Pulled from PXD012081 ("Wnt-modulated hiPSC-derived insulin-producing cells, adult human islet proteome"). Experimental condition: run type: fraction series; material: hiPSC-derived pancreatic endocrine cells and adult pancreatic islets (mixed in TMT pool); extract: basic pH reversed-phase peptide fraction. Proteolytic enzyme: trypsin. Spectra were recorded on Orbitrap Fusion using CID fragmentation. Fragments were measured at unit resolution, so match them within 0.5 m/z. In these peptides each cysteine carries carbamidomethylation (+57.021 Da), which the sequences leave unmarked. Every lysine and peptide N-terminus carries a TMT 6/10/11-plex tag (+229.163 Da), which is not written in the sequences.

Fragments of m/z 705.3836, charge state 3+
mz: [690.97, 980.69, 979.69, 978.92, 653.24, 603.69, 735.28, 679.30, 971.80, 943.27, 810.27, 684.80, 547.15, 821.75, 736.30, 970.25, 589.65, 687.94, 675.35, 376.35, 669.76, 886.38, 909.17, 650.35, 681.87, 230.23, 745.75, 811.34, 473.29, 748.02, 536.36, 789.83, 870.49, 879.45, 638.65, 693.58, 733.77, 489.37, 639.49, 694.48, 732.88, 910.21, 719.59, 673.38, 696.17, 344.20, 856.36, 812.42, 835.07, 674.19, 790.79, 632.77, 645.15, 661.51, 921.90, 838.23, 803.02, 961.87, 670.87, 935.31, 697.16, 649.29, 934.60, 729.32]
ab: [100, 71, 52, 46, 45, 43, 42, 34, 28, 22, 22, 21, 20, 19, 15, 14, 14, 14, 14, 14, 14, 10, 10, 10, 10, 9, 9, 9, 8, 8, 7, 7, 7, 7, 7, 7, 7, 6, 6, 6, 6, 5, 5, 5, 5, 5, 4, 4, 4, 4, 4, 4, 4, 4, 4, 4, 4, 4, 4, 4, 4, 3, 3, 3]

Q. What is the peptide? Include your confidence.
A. NEFDKLVCNCK
Conf.: secure

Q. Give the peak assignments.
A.
- b7++, 653.24
- b6++, 603.69
- b4, 735.28
- y4, 810.27
- b5++, 547.15
- y9++, 821.75
- b4 13C, 736.30
- y1, 376.35
- y10++, 886.38
- y5, 909.17
- y3, 650.35
- y4 13C, 811.34
- b2, 473.29
- y8++, 748.02
- y2, 536.36
- b9++, 789.83
- b8++, 732.88
- y5 13C, 910.21
- b1, 344.20

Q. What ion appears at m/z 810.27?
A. It is y4 at m/z 810.27: the last 4 residues (CNCK), charge 1+.

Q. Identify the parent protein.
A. Laminin subunit gamma-1 (LAMC1, P11047), residues 298 to 308.

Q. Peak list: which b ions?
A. b1, b2, b4, b5, b6, b7, b8 and b9.

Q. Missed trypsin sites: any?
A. After K5; 1 in total.